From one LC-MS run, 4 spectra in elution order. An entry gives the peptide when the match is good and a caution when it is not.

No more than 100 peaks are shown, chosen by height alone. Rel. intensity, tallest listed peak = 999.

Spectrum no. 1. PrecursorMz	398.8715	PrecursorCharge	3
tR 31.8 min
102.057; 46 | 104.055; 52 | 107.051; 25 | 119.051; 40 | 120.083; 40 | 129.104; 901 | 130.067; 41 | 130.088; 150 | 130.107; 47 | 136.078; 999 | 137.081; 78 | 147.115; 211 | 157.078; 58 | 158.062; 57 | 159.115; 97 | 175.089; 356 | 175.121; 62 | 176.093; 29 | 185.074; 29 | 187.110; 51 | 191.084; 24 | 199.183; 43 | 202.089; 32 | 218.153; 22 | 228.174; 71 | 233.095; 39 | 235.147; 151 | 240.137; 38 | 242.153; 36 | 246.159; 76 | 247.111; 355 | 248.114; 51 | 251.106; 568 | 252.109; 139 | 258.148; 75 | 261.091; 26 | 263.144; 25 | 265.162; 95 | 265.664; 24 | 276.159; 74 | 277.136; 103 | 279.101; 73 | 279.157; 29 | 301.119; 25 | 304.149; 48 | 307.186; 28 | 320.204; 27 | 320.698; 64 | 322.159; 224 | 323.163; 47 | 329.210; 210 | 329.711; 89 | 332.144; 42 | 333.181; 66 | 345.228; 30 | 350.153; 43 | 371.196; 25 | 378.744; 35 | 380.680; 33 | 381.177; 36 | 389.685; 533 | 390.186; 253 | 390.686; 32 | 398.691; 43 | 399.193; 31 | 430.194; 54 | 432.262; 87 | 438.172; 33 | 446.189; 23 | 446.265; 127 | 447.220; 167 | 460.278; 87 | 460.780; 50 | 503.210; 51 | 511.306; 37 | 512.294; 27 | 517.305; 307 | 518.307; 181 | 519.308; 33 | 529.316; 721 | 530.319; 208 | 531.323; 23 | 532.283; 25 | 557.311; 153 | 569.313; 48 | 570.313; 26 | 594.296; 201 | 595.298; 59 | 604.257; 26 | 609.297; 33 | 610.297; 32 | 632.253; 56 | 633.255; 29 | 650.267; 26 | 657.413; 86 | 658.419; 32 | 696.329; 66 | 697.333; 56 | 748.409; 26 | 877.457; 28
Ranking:
1. MSVEMVKNEK: 0.65
2. something unlisted: 0.35
Assigned peaks: 129.104: y1-H2O, 147.115: y1, 130.088: y1-NH3, 258.148: y2-H2O, 276.159: y2, 104.055: immonium M, 130.107: y1-H2O 13C, 102.057: immonium E, 877.457: y7, 748.409: y6, 532.283: y9(2+), 191.084: a2

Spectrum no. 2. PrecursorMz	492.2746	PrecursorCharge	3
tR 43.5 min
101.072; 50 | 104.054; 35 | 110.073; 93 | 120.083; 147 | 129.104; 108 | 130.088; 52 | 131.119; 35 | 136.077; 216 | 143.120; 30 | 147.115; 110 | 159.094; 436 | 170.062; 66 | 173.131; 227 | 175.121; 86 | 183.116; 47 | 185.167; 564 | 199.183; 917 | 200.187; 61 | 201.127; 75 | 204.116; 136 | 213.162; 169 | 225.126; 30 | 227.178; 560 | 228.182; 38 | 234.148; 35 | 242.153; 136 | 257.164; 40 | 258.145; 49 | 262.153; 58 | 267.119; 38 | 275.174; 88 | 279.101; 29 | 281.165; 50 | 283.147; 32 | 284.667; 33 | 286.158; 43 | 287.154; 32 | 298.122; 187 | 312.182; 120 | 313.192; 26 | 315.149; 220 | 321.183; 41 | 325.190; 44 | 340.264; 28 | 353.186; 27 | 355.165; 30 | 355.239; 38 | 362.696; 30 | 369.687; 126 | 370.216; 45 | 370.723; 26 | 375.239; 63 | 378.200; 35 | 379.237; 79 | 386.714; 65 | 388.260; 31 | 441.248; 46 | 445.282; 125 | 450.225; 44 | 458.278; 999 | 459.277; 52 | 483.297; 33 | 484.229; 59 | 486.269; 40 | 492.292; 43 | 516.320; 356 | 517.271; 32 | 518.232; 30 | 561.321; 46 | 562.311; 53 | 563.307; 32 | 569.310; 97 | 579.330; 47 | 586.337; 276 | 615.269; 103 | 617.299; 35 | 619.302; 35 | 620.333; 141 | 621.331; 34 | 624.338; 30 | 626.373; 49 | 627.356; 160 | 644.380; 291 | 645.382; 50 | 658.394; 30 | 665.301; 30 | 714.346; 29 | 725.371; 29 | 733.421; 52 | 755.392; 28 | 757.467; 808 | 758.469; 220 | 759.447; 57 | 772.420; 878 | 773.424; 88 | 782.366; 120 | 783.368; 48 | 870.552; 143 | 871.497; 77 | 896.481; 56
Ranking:
1. QTLVHYIGIESSK: 0.75
2. QLTVHYIGIESSK: 0.10
Assigned peaks for the first candidate: 136.077: immonium Y, 620.333: y6, 147.115: y1, 129.104: y1-H2O, 569.310: b10-NH3(2+), 110.073: immonium H, 896.481: y8, 562.311: b5-NH3, 733.421: y7, 130.088: y1-NH3, 281.165: b5-H2O(2+), 101.072: a1, 579.330: b5, 561.321: b5-H2O, 450.225: y4, 325.190: b3-H2O, 321.183: y3, 486.269: precursor-H2O(3+), 234.148: y2, 517.271: y9(2+), 362.696: b6-H2O(2+), 725.371: b6-NH3

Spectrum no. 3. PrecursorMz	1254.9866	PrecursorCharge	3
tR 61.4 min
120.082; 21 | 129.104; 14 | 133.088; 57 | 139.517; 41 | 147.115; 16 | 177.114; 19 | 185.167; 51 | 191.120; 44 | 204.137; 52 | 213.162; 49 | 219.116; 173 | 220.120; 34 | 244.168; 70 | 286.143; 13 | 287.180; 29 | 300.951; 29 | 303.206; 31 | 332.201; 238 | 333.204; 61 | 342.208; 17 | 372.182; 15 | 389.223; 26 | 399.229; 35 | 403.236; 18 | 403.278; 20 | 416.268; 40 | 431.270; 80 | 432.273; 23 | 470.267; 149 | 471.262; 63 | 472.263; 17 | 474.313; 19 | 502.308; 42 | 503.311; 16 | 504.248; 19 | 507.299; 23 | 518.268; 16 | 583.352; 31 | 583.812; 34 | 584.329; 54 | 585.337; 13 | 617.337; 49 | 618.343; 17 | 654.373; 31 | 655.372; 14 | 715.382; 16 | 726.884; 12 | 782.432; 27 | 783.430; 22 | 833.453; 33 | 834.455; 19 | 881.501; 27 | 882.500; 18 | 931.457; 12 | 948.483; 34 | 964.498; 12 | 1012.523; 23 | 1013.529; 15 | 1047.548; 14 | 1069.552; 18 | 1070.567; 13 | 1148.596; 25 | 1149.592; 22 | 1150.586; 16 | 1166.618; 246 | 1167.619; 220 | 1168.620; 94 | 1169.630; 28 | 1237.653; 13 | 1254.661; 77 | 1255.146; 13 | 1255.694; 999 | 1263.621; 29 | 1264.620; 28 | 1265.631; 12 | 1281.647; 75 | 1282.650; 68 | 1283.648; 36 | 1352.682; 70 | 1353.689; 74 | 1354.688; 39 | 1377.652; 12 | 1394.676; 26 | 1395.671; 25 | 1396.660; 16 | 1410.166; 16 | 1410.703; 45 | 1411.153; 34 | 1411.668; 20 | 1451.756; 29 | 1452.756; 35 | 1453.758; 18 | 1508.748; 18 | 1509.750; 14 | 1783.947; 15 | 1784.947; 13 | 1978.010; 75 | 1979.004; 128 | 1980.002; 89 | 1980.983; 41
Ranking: unidentified

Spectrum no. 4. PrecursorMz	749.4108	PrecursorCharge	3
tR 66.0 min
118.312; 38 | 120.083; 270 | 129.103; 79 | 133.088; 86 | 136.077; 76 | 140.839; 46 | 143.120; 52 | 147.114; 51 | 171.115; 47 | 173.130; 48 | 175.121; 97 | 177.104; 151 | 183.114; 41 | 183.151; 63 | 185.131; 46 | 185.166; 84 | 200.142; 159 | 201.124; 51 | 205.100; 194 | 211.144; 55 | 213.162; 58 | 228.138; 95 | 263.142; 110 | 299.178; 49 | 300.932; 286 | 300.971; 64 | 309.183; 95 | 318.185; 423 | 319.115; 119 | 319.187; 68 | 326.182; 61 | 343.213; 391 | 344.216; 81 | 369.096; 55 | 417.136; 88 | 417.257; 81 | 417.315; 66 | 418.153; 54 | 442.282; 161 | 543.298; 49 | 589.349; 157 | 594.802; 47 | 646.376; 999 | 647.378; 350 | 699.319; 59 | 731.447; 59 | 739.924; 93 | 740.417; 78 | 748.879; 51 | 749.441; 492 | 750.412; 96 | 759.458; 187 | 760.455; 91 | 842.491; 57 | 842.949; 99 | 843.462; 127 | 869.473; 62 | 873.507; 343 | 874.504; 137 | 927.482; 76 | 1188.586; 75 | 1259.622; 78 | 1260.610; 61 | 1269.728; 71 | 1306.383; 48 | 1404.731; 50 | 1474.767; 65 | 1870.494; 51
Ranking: no confident match

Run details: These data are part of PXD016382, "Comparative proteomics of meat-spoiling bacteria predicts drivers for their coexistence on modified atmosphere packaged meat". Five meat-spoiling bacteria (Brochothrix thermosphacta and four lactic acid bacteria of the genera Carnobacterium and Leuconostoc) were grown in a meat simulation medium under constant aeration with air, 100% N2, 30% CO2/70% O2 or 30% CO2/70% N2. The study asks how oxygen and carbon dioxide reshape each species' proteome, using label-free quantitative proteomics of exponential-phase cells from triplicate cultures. The digestion used trypsin. Data were collected with HCD fragmentation on Q Exactive HF-X.